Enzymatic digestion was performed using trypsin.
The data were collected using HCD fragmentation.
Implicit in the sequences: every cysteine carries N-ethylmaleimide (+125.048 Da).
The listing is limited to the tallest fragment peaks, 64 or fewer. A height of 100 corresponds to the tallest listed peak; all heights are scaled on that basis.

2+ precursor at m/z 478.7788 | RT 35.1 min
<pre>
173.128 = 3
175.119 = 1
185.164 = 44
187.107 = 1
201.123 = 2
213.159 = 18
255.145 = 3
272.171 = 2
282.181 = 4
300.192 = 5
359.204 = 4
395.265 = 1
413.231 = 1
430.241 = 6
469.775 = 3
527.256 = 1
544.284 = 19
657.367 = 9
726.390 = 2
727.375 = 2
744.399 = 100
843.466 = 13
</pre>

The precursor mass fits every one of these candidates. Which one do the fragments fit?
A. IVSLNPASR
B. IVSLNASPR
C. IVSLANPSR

B, sequence IVSLNASPR. Matched b and y ions: 8 for A, 10 for B and 8 for C.

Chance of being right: 99%
Assigned peaks: 744.40 [y7], 185.16 [a2], 544.28 [y5], 213.16 [b2], 843.47 [y8], 657.37 [y6], 430.24 [y4], 300.19 [b3], 359.20 [y3], 282.18 [b3-18], 469.78 [precursor-18^2], 173.13 [SL-28 internal], 255.15 [y2-17], 272.17 [y2], 727.38 [y7-17], 201.12 [SL internal], 726.39 [y7-18], 413.23 [y8-18^2], 175.12 [y1], 187.11 [VS internal], 527.26 [y5-17], 395.27 [b4-18]